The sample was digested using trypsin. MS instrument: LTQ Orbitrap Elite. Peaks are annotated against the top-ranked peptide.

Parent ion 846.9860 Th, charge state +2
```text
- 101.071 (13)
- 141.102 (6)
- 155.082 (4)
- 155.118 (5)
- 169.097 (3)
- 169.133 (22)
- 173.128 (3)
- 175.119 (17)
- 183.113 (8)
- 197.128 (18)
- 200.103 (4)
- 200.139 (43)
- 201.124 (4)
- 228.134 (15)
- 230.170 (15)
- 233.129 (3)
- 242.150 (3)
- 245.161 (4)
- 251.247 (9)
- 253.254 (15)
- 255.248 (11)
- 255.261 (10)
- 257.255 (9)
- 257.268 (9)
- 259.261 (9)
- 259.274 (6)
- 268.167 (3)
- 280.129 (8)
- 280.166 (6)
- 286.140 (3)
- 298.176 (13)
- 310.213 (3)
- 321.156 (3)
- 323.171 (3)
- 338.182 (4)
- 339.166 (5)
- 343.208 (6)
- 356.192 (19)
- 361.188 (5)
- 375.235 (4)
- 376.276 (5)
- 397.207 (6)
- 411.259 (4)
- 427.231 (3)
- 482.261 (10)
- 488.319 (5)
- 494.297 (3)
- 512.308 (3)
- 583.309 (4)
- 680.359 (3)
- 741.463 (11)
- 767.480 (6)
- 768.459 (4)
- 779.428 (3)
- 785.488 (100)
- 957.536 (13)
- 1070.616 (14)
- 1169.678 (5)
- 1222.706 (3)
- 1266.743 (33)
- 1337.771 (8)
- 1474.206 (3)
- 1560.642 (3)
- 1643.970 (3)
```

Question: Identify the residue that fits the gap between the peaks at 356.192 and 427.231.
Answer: It works out to 71.039, which fits alanine (A) (residue mass 71.037).

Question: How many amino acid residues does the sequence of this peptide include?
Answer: Peptide length = 16 residues.

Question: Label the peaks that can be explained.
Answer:
175.12  y1
375.24  y3
488.32  y4
785.49  y7
957.54  y9
1070.62  y10
1169.68  y11
1266.74  y12
1337.77  y13
228.13  b2
356.19  b3
427.23  b4
767.48  y7-H2O
768.46  y7-NH3
338.18  b3-H2O
339.17  b3-NH3
200.14  a2
141.10  int. AP-CO
169.10  int. AP
169.13  int. PV-CO
173.13  int. TV-CO
183.11  int. TV-H2O
197.13  int. PV
200.10  int. QA
201.12  int. TV
242.15  int. LQ
268.17  int. APV
280.17  int. PTV-H2O
286.14  int. LGD
298.18  int. PTV
310.21  int. PVL
411.26  int. PTVI
482.26  int. PVLGD
512.31  int. PTVIT
101.07  Q immonium

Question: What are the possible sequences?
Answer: NLQAPVLGDPTVITVR (99%)

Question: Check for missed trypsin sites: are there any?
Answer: No.

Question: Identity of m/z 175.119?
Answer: Ion y1 is the peak at m/z 175.119: the last residue (R), charge 1+.